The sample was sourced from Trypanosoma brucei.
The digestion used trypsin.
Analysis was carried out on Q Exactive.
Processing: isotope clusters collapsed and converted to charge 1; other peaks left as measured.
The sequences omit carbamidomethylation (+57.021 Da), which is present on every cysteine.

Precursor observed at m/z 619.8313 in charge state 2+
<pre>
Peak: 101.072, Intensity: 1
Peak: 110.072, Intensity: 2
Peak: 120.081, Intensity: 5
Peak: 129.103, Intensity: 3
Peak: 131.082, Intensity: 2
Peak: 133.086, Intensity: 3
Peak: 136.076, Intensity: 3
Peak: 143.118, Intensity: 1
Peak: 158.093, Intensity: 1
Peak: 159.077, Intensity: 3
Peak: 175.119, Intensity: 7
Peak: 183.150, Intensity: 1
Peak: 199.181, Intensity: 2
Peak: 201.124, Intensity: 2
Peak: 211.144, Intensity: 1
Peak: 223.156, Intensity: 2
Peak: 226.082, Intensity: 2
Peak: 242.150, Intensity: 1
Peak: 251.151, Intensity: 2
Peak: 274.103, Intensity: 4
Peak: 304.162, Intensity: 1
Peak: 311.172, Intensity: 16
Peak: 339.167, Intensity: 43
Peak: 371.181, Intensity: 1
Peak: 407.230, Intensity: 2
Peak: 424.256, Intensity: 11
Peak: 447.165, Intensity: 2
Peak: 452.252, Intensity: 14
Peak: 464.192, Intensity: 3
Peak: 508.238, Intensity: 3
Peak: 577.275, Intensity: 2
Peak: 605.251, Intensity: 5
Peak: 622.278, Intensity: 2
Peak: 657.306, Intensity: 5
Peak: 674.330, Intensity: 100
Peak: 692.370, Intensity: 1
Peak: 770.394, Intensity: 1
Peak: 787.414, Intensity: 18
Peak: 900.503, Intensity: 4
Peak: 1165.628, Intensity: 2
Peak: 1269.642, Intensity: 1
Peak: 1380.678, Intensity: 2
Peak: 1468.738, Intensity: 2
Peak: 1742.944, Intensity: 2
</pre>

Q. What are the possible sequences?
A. [Gln->pyro-Glu]-QNLLLPLCER
Confidence in the match: very high

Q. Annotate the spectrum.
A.
- 101.072: imm Q
- 158.093: y1-NH3+
- 175.119: y1+
- 183.150: LP-CO internal
- 211.144: LP internal
- 226.082: b2+
- 304.162: y2+
- 311.172: a3+
- 339.167: b3+
- 424.256: a4+
- 447.165: y3-NH3+
- 452.252: b4+
- 464.192: y3+
- 577.275: y4+
- 657.306: y5-NH3+
- 674.330: y5+
- 770.394: y6-NH3+
- 787.414: y6+
- 900.503: y7+

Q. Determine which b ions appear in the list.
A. b2, b3 and b4.